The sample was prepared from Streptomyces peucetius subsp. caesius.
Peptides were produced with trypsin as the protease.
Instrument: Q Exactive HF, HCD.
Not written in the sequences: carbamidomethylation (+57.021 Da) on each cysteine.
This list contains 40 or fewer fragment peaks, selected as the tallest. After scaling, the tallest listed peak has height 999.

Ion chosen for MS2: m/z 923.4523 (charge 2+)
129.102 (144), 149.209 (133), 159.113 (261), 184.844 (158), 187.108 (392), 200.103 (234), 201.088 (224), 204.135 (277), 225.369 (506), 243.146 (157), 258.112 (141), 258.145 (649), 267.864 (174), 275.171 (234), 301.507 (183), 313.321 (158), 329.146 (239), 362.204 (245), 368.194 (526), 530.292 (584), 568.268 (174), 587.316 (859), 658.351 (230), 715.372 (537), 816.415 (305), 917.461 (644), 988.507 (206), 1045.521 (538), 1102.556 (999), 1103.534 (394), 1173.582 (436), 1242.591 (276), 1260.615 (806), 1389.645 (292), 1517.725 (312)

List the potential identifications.
SVAAGAESAGGATTGAGPASAGK
Reliability: 0.99

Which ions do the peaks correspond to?
y2	204.135
y3	275.171
y4	362.204
y6	530.292
y7	587.316
y8	658.351
y9	715.372
y10	816.415
y11	917.461
y12	988.507
y13	1045.521
y14	1102.556
y15	1173.582
y16	1260.615
y17	1389.645
y19	1517.725
b2	187.108
b3	258.145
y1-H2O	129.102
y16-H2O	1242.591
b5-H2O	368.194
b7-H2O	568.268
a2	159.113
AAG internal	200.103
AE internal	201.088
AGAE internal	329.146